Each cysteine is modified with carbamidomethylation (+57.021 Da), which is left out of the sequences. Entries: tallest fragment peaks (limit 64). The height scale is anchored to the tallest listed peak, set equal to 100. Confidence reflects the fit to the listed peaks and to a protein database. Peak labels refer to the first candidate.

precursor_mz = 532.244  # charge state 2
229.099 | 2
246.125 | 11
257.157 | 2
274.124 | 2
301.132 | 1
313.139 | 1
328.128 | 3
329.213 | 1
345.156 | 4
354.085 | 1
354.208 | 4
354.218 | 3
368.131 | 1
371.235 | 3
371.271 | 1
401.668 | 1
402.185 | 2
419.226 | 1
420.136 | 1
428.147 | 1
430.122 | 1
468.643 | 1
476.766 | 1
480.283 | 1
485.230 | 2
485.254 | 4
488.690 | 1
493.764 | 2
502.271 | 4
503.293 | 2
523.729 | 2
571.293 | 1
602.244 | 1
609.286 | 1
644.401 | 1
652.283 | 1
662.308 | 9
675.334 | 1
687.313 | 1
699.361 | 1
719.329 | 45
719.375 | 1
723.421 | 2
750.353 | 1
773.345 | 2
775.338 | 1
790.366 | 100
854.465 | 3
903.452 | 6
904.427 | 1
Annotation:
y3 +PVR: 371.24
y4 +M: 502.27
y5 +C: 662.31
y6 +G: 719.33
y7 +A: 790.37
y8 +L: 903.45
b2 +CL: 274.12
b3 +A: 345.16
b4 +G: 402.19
y2-NH3: 257.16
y3-NH3: 354.22
y4-NH3: 485.25
y7-NH3: 773.35
a2: 246.13
prec-NH3++: 523.73
internal MP: 229.10
internal AGCM: 420.14
Peptide candidates: {"CLAGCMPVR": 0.99}
Formula: C42H74N14O12S3
Cleavages seen: 6 of 8
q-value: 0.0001
Observed mass: 1062.473 Da

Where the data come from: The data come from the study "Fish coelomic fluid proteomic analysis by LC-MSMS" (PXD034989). Digest: trypsin. For these measurements the instrument was timsTOF Pro.